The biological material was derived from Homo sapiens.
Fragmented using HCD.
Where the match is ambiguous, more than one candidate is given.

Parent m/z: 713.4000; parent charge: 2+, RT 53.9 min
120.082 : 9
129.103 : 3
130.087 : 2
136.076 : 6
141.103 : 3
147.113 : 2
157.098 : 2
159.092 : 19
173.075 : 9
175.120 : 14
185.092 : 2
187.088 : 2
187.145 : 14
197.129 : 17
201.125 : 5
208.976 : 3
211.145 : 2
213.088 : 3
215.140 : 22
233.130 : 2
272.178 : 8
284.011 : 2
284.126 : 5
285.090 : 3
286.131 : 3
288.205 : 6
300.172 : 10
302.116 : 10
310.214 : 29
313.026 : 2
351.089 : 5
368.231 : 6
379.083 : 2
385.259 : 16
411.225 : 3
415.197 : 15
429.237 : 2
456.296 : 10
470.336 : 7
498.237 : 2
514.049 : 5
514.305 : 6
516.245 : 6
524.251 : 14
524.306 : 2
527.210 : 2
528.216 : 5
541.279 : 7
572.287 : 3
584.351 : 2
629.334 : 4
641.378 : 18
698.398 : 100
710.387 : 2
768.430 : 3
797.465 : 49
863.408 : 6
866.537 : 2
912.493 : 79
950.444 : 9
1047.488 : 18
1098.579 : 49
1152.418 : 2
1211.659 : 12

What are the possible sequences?
LTLWDVGGQAPLR [almost certain]

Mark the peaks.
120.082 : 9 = ?
129.103 : 3 = internal-VG-CO
130.087 : 2 = ?
136.076 : 6 = ?
141.103 : 3 = ?
147.113 : 2 = ?
157.098 : 2 = internal-VG
159.092 : 19 = Imm-W
173.075 : 9 = ?
175.120 : 14 = y_1
185.092 : 2 = ?
187.088 : 2 = ?
187.145 : 14 = a_2
197.129 : 17 = b_2-H2O
201.125 : 5 = ?
208.976 : 3 = ?
211.145 : 2 = internal-PL
213.088 : 3 = ?
215.140 : 22 = b_2
233.130 : 2 = ?
272.178 : 8 = internal-LW-CO
284.011 : 2 = ?
284.126 : 5 = ?
285.090 : 3 = ?
286.131 : 3 = ?
288.205 : 6 = y_2
300.172 : 10 = internal-LW
302.116 : 10 = internal-WD
310.214 : 29 = b_3-H2O
313.026 : 2 = ?
351.089 : 5 = ?
368.231 : 6 = y_3-NH3
379.083 : 2 = ?
385.259 : 16 = y_3
411.225 : 3 = ?
415.197 : 15 = internal-LWD
429.237 : 2 = ?
456.296 : 10 = y_4
470.336 : 7 = ?
498.237 : 2 = ?
514.049 : 5 = ?
514.305 : 6 = b_4
516.245 : 6 = internal-TLWD
524.251 : 14 = ?
524.306 : 2 = ?
527.210 : 2 = ?
528.216 : 5 = ?
541.279 : 7 = y_10-NH3++
572.287 : 3 = ?
584.351 : 2 = y_5
629.334 : 4 = b_5
641.378 : 18 = y_6
698.398 : 100 = y_7
710.387 : 2 = b_6-H2O
768.430 : 3 = ?
797.465 : 49 = y_8
863.408 : 6 = ?
866.537 : 2 = ?
912.493 : 79 = y_9
950.444 : 9 = ?
1047.488 : 18 = ?
1098.579 : 49 = y_10
1152.418 : 2 = ?
1211.659 : 12 = y_11

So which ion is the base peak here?
The identity of the m/z 698.398 peak is y_7: the last 7 residues (GGQAPLR), charge 1+.